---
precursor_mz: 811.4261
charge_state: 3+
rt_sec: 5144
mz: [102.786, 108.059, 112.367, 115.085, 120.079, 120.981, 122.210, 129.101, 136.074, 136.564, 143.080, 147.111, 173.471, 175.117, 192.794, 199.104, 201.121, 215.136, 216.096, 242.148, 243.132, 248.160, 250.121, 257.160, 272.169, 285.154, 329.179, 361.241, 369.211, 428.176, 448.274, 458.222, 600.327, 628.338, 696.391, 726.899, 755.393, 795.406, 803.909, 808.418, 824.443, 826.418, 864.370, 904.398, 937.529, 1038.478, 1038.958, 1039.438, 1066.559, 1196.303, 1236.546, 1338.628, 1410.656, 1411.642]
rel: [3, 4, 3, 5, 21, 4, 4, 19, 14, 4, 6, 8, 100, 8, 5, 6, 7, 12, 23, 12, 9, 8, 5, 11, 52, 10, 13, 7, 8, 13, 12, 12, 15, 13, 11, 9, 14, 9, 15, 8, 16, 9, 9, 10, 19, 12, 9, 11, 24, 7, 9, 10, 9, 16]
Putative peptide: SQLEPTVAPGSADIELQTFSITK (secure, 99%)
Modified residues: none | Chemical formula: C107H174N26O38 | Precursor mass error: +3.4 ppm | Order not shown by the fragments: S1-Q2, P5-V7, P9-I14, T18-F19
Annotation: y9 = 1066.559, b2 = 216.096, imm F = 120.079, y8 = 937.529, y1-18 = 129.101, y7 = 824.443, y15^2 = 803.909, b7 = 755.393, internal PGSAD = 428.176, b3 = 329.179, y4 = 448.274, b4 = 458.222, y6 = 696.391, b8 = 826.418, b13-17 = 1236.546, y15-17^2 = 795.406, y2 = 248.160, y1 = 147.111, b8-18 = 808.418, internal PTVA = 369.211, y3 = 361.241

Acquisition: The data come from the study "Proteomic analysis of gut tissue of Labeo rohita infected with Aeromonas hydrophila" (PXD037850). Species sampled: Labeo rohita. Recorded for this sample: material: intestine tissue; treatment: vehicle (PBS injection); time: 48 hours post infection. Cleaved with trypsin. Precursors were fragmented using HCD; instrument: Orbitrap Fusion.